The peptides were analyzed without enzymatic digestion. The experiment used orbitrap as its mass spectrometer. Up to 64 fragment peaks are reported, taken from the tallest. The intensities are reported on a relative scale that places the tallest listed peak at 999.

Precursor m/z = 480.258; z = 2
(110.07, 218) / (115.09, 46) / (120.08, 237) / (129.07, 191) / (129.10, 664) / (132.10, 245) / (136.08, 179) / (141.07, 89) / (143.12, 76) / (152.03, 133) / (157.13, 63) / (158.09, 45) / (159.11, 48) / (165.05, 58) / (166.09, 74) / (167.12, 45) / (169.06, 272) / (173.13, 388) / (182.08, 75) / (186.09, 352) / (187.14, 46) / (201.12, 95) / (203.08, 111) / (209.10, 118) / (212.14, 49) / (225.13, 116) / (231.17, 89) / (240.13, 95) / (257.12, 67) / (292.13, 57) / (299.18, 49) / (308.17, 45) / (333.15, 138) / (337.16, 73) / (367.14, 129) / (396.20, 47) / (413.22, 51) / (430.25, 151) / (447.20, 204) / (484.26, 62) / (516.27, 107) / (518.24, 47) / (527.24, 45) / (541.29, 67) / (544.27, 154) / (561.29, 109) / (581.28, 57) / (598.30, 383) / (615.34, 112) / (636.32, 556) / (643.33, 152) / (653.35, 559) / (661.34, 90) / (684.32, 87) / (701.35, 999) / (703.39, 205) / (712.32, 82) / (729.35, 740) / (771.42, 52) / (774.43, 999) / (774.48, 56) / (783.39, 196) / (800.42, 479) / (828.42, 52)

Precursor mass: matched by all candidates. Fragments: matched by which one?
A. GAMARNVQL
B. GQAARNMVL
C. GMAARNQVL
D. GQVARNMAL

Answer: B

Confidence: secure, 99%
Interpreted peaks:
132.10  y1
158.09  a2
169.06  b2-NH3
186.09  b2
231.17  y2
257.12  b3
299.18  int(AAR)
413.22  int(AARN)
484.26  b5
581.28  b6-NH3
598.30  b6
701.35  a7
703.39  y6
712.32  b7-NH3
729.35  b7
774.43  y7
800.42  a8
828.42  b8